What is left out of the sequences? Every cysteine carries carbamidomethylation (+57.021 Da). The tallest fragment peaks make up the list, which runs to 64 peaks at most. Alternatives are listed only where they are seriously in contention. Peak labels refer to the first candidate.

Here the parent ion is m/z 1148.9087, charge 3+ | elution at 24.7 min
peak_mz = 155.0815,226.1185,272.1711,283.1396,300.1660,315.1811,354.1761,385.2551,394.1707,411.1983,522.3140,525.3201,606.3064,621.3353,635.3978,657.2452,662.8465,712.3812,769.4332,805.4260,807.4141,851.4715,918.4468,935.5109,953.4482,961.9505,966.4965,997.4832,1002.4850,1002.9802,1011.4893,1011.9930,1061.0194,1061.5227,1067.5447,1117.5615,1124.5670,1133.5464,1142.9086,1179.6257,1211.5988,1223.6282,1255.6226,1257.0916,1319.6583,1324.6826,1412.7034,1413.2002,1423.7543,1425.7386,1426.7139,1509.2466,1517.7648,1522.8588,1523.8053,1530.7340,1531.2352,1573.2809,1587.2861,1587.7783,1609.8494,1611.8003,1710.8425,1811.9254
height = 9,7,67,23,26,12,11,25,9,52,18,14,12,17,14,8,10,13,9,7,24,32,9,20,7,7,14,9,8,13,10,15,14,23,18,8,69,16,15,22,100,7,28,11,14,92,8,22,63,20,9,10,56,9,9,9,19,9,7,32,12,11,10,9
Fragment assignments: [(155.0815, "b2"), (226.1185, "internal PQ"), (272.1711, "y2"), (283.1396, "b3"), (315.1811, "internal WK"), (354.1761, "internal PQQ"), (385.2551, "y3"), (394.1707, "b4-17"), (411.1983, "b4"), (522.3140, "y4"), (525.3201, "internal PIWK"), (606.3064, "y11^2"), (621.3353, "b6"), (635.3978, "y5"), (657.2452, "internal PNQDSD"), (662.8465, "y12^2"), (712.3812, "y13^2"), (769.4332, "internal PIWKPF"), (805.4260, "y15^2"), (807.4141, "b7"), (851.4715, "y7"), (918.4468, "b16^2"), (935.5109, "b8"), (953.4482, "b17-17^2"), (961.9505, "b17^2"), (966.4965, "y8"), (1002.4850, "b18-18^2"), (1002.9802, "b18-17^2"), (1011.4893, "b18^2"), (1011.9930, "b18^2 M+1"), (1061.0194, "b19^2"), (1061.5227, "b19^2 M+1"), (1067.5447, "y9"), (1117.5615, "b20^2"), (1124.5670, "y10"), (1133.5464, "y21^2"), (1142.9086, "p-18^3"), (1179.6257, "b10"), (1211.5988, "y11"), (1255.6226, "y23^2"), (1319.6583, "y24^2"), (1324.6826, "y12"), (1412.7034, "y25^2"), (1413.2002, "y25^2 M+1"), (1423.7543, "y13"), (1509.2466, "y27-17^2"), (1517.7648, "y27^2"), (1530.7340, "b28^2"), (1531.2352, "b28^2 M+1"), (1573.2809, "y28-17^2"), (1587.2861, "b29^2"), (1609.8494, "y15"), (1811.9254, "y17")]
Candidate: GPQQPIWKPFPNQDSDSVVLSGTDSELHIPR
Certainty: secure
Other candidates: none close
Molecular formula: C153H234N42O49 | Error: -1.9 ppm | Explained intensity: 88% | Protein match: TRAF family member-associated NF-kappa-B activator (TANK, Q92844) | Organism: Homo sapiens | Measured neutral mass: 3443.704 Da

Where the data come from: The sample was obtained from Homo sapiens. Conditions of this sample: strain: HEK293T; material: virus-like particles; genotype: GAG-TANK bait. The proteins had been digested by trypsin. Fragmentation: HCD.